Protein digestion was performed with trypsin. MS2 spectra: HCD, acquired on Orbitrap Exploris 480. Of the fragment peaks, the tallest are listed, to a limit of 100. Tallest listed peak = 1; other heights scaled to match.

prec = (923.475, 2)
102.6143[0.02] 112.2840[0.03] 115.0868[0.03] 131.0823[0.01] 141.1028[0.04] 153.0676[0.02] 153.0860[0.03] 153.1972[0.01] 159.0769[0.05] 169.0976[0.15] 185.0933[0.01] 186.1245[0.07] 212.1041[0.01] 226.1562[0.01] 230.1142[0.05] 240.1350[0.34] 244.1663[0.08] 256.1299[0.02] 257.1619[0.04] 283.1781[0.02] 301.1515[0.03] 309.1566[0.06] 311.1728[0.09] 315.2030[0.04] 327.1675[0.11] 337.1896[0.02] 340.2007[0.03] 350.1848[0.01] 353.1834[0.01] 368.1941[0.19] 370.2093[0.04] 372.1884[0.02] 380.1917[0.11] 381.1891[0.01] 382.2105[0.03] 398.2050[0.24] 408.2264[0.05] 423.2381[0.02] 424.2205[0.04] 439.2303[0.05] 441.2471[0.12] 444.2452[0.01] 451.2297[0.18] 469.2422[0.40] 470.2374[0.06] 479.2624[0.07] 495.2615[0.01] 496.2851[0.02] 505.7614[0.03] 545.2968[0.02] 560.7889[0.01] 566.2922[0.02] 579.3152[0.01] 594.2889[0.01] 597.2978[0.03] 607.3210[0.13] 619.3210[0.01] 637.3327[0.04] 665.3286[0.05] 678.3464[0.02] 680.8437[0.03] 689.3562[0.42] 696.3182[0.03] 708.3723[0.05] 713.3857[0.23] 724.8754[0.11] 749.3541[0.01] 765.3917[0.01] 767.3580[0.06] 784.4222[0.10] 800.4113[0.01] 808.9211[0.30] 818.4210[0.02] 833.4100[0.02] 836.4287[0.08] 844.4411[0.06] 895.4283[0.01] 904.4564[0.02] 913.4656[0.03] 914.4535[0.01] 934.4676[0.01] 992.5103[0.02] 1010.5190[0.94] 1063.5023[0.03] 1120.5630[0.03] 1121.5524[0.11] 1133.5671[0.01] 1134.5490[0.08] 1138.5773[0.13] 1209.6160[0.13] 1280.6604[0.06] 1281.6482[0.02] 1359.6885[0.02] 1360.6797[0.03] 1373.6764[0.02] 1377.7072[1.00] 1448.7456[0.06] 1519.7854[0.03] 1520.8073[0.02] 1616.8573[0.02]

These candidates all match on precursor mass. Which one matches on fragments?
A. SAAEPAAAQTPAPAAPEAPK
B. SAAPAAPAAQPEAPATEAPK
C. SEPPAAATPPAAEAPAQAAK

Chosen: B (SAAPAAPAAQPEAPATEAPK). Number of matched b and y ions: 8 for A, 29 for B and 0 for C.

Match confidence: almost certain, 99%
Assignments: 131.0823 (a2+) | 141.1028 (internal AP-CO) | 159.0769 (b2+) | 169.0976 (internal AP) | 212.1041 (b3-H2O+) | 226.1562 (y2-H2O+) | 230.1142 (b3+) | 240.1350 (internal AAP) | 244.1663 (y2+) | 309.1566 (b4-H2O+) | 311.1728 (internal AAPA) | 315.2030 (y3+) | 327.1675 (b4+) | 337.1896 (internal PAAP) | 368.1941 (internal PAAQ) | 370.2093 (a5+) | 380.1917 (b5-H2O+) | 398.2050 (b5+) | 408.2264 (internal PAAPA) | 441.2471 (a6+) | 444.2452 (y4+) | 451.2297 (b6-H2O+) | 469.2422 (b6+) | 479.2624 (internal PAAPAA) | 505.7614 (y10++) | 545.2968 (y5+) | 560.7889 (y11-H2O++) | 566.2922 (b7+) | 594.2889 (internal PAAQPE) | 619.3210 (b8-H2O+) | 637.3327 (b8+) | 680.8437 (y14-NH3++) | 689.3562 (y14++) | 708.3723 (b9+) | 713.3857 (y7+) | 724.8754 (y15++) | 784.4222 (y8+) | 800.4113 (y17-NH3++) | 808.9211 (y17++) | 818.4210 (b10-H2O+) | 836.4287 (b10+) | 844.4411 (y18++) | 913.4656 (y9+) | 992.5103 (y10-H2O+) | 1010.5190 (y10+) | 1120.5630 (y11-H2O+) | 1121.5524 (y11-NH3+) | 1133.5671 (b13+) | 1138.5773 (y11+) | 1209.6160 (y12+) | 1280.6604 (y13+) | 1359.6885 (y14-H2O+) | 1360.6797 (y14-NH3+) | 1377.7072 (y14+) | 1448.7456 (y15+) | 1519.7854 (y16+)